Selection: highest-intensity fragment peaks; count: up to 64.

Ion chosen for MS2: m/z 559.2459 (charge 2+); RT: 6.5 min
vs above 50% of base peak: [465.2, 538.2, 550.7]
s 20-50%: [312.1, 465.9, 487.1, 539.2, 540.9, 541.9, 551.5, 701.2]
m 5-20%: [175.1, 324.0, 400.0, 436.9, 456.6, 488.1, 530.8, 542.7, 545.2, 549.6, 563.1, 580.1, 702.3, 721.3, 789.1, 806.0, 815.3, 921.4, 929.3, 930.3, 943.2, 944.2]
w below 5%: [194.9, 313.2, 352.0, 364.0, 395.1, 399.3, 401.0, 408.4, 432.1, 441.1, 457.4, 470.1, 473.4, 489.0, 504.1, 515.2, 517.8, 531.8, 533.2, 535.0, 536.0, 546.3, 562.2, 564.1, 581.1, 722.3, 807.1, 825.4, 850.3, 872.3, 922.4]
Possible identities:
1) GMGGNYPEHR (confidence 0.99)
Modifications: none; Elemental formula: C46H68N16O15S; Monoisotopic mass: 1116.4771 Da; Mass error: +0.2 ppm; Intensity explained: 48%; Residues the ladder does not order: G1-M2
Ions assigned: 175.1: y1, 312.1: y2, 400.0: b5-NH3, 401.0: b5-NH3 isotope, 436.9: y7 2+, 441.1: y3, 465.2: y8 2+, 538.2: y4, 539.2: y4 isotope, 563.1: b6-NH3, 564.1: b6-NH3 isotope, 580.1: b6, 581.1: b6 isotope, 701.2: y5, 702.3: y5 isotope, 789.1: b8-NH3, 815.3: y6, 872.3: y7, 929.3: y8, 930.3: y8 isotope, 943.2: b9, 944.2: b9 isotope

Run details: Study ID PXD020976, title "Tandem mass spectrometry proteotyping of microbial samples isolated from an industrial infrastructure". Protease: trypsin. Instrument used: LTQ Orbitrap. MS2 resolution: low (0.5 m/z tolerance).